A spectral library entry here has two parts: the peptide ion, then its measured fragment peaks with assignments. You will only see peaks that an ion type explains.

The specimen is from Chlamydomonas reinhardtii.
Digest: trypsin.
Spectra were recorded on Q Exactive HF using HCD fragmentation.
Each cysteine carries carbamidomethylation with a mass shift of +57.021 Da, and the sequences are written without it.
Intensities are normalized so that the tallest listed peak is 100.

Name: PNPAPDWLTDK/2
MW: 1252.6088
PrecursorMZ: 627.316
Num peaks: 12
129.102 23 y1-H2O
130.087 12 y1-NH3
147.113 13 y1
159.091 46 immonium W
184.108 27 a2
195.077 20 b2-NH3
212.103 100 b2
262.139 10 y2
363.185 18 y3
399.169 43 internal PDW
662.350 11 y5
874.426 20 y7
Chance of being right: 99%